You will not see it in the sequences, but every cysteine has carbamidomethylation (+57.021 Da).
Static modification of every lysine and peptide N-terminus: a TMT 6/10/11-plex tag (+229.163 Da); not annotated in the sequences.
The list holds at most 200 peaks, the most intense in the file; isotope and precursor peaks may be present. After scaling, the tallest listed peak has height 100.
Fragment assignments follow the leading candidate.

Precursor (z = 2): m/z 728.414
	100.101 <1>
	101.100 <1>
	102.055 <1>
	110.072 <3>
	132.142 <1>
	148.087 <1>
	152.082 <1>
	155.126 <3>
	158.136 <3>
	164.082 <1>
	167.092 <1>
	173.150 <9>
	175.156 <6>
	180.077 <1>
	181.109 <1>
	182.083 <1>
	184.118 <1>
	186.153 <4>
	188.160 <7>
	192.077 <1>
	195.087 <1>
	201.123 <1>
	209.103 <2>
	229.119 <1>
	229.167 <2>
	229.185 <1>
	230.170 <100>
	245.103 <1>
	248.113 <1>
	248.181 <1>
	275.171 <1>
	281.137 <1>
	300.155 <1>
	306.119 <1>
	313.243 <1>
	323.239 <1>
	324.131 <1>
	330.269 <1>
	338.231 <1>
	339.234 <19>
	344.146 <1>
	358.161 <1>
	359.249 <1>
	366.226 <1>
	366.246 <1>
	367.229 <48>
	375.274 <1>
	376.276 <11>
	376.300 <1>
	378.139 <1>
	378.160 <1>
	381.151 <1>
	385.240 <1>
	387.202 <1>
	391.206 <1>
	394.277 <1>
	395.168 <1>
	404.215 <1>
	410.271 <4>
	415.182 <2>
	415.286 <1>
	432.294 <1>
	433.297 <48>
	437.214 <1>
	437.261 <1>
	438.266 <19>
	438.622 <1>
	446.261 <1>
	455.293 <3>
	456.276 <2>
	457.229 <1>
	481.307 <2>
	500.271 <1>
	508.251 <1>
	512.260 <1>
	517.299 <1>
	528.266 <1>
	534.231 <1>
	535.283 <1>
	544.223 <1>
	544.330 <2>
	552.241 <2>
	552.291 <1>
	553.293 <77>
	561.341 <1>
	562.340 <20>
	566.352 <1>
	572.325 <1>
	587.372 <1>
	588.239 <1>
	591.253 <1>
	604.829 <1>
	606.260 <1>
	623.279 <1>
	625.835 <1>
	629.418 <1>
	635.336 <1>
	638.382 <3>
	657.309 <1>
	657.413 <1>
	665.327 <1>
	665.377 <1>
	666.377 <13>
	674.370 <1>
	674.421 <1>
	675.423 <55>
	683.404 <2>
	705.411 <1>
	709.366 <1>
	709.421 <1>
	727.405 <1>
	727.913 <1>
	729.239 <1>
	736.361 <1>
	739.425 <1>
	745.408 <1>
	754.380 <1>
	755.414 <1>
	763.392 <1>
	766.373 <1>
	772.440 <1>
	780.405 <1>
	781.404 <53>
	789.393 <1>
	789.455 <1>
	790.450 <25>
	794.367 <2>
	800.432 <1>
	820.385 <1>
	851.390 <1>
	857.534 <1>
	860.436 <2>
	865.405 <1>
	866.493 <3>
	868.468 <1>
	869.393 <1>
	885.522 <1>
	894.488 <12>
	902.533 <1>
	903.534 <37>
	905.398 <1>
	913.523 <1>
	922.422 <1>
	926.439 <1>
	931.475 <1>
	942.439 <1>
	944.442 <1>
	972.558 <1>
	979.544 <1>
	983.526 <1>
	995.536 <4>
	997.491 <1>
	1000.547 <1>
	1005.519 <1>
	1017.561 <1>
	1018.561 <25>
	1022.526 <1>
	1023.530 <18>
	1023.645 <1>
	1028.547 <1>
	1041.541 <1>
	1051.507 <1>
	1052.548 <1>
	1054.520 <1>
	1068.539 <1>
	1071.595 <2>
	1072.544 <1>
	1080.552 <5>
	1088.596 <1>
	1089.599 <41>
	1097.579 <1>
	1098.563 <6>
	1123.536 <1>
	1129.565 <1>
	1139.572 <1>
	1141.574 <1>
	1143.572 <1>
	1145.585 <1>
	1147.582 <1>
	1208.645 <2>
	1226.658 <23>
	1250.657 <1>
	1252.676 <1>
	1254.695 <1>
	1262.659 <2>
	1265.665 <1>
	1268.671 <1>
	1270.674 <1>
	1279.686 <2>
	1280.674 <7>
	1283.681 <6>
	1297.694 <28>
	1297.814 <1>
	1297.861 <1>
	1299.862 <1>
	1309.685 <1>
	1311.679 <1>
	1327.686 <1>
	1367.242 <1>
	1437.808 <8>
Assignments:
376.276	y1 +K
433.297	y2 +G
562.340	y3 +E
675.423	y4 +L
790.450	y5 +D
903.534	y6 +I
1018.561	y7 +D
1089.599	y8 +A
367.229	b1 +H
438.266	b2 +A
553.293	b3 +D
666.377	b4 +I
781.404	b5 +D
391.206	b5²⁺
894.488	b6 +L
1023.530	b7 +E
1080.552	b8 +G
359.249	y1-NH3
415.286	y2-H2O
544.330	y3-H2O
657.413	y4-H2O
772.440	y5-H2O
885.522	y6-H2O
1000.547	y7-H2O
1071.595	y8-H2O
535.283	b3-H2O
763.392	b5-H2O
1005.519	b7-H2O
339.234	a1
410.271	a2
638.382	a4
866.493	a6
995.536	a7
201.123	internal DI-CO
229.119	internal DI
300.155	internal ADI
344.146	internal DID
358.161	internal DLE
415.182	internal ADID
457.229	internal DIDL
102.055	imm(E)
110.072	imm(H)
230.170	cleaved tag
ID: HADIDLEGK - very high, 99%
Explained intensity: 76%
Bond coverage: 8 of 8
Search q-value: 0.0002
Precursor neutral mass: 1454.813 Da

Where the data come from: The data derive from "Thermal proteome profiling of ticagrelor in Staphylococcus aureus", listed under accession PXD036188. Sample species: Staphylococcus aureus. Experimental condition: tmt mix: ticagrelor doses and temperatures (2D thermal proteome profiling). Proteins were cut into peptides with trypsin. Spectra were acquired on Q Exactive.